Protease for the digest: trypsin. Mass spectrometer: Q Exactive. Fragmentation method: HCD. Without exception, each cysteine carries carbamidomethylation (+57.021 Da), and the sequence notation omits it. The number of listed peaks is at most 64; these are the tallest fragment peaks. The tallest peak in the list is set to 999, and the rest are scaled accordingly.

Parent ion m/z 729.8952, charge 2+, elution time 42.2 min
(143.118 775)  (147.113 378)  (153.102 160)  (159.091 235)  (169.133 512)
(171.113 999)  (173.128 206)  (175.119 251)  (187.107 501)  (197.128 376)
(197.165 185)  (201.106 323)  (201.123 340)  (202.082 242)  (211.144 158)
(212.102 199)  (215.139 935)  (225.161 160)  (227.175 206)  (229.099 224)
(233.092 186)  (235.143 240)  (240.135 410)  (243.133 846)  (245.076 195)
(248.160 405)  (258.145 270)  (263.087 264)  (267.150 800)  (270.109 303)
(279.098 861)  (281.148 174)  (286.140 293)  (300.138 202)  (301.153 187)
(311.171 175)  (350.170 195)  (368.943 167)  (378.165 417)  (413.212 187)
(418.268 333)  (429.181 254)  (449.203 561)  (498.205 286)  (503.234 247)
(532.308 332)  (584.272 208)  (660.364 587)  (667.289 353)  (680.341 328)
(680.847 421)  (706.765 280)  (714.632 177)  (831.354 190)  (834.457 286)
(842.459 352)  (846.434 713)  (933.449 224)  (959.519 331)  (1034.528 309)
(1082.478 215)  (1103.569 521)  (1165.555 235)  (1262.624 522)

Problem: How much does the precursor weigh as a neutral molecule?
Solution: 1457.776 Da, which is the difference m/z − 1.00728 multiplied by 2.

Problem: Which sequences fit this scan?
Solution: IELGSLGEGAGGAVTK
Estimated confidence: secure

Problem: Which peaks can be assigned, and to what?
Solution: 215.14 (a2), 243.13 (b2), 846.43 (y10), 660.36 (y8), 1103.57 (y13), 240.14 (int(LGS-H2O)), 248.16 (y2), 147.11 (y1), 418.27 (y4), 532.31 (y6), 959.52 (y11), 258.15 (int(LGS))

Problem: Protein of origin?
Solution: MAP kinase kinase skh1/pek1 (MMYC01_208733, A0A175VWQ5), residues 214 to 229.